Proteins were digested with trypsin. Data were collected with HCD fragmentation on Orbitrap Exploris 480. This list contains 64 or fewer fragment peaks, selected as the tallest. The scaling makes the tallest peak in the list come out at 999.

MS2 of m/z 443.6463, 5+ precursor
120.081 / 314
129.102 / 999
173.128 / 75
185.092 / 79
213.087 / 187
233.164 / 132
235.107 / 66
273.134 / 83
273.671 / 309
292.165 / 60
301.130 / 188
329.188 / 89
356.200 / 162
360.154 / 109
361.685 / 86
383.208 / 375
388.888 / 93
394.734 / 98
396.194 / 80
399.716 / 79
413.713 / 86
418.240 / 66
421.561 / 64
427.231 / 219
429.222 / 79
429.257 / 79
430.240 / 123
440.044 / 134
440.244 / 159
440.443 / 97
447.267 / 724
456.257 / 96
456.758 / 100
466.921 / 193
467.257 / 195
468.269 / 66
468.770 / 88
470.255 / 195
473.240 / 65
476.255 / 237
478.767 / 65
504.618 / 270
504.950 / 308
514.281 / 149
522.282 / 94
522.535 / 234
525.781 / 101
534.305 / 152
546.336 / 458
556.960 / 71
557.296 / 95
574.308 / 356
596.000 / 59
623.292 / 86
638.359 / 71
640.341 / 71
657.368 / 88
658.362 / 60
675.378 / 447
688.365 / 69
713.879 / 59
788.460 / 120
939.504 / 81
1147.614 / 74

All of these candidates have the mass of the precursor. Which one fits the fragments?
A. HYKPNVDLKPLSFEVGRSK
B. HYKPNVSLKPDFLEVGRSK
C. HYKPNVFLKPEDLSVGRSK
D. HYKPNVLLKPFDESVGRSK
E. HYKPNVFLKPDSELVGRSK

Answer: B

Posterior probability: 0.99
Assigned peaks:
129.102	y1-H2O
447.267	y4
546.336	y5
675.378	y6
383.208	y10+++
574.308	y10++
120.081	imm F
273.671	y5++
476.255	b12+++
427.231	b11+++
470.255	b8++
301.130	b2
213.087	internal-PD
440.244	prec-NH3^5
534.305	b9++
440.044	prec-H2O^5
430.240	y4-NH3
788.460	y7
360.154	internal-PDF
525.781	y9++
394.734	y7++
440.443	prec-NH3^5 M+1
557.296	b14+++ M+1
388.888	b10+++
329.188	y6-H2O++
657.368	y6-H2O
413.713	b7++
361.685	b6-NH3++
623.292	b5-NH3
273.134	a2
939.504	b8
185.092	internal-PD-CO
429.222	b3
429.257	y4-H2O
1147.614	y10
640.341	b11++
556.960	b14+++
638.359	y11++
468.269	y8++
473.240	internal-PDFL
292.165	internal-YK
713.879	b12++
596.000	y16+++